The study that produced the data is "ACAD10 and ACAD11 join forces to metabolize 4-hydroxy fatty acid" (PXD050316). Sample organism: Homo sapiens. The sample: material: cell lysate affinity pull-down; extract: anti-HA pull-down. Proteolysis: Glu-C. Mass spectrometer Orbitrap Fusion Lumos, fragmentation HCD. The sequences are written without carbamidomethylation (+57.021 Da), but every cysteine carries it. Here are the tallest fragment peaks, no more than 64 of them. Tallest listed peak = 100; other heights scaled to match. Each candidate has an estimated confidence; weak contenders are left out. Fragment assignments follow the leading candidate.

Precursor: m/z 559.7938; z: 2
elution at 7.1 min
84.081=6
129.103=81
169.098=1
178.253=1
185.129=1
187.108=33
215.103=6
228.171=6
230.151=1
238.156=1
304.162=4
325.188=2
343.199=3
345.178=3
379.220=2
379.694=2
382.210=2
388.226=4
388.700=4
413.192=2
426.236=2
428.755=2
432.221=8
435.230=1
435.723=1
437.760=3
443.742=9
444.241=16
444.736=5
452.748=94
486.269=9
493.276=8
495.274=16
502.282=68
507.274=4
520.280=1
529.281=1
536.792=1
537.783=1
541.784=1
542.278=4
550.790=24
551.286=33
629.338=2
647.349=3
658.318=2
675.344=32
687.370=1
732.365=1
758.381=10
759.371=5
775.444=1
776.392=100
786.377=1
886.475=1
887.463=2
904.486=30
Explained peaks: {"304.162": "y2+ +RE", "432.221": "y3+ +Q", "675.344": "y5+ +DK", "776.392": "y6+ +T", "388.700": "y6++", "904.486": "y7+ +K", "452.748": "y7++", "502.282": "y8++ +V", "215.103": "b2+ +DV", "343.199": "b3+ +K", "687.370": "b6+ +TDK", "486.269": "b8++ +QR", "658.318": "y5-NH3+", "758.381": "y6-H2O+", "759.371": "y6-NH3+", "379.694": "y6-H2O++", "886.475": "y7-H2O+", "887.463": "y7-NH3+", "443.742": "y7-H2O++", "493.276": "y8-H2O++", "325.188": "b3-H2O+", "426.236": "b4-H2O+", "187.108": "a2+", "550.790": "parent-H2O++", "551.286": "parent-NH3++", "228.171": "int(VK)", "230.151": "int(KT)", "345.178": "int(KTD)", "84.081": "immonium K-NH3"}
Best match: DVKTDKQRE
ID confidence: firm, 99%
Other possibilities: nothing close
Modified residues: none; Formula: C45H79N15O18; Calculated mass: 1117.5728 Da; Error: +0.3 ppm; Bonds covered: 7 of 8; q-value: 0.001; Protein: Multiple myeloma tumor-associated protein 2 (MMTAG2, Q9BU76)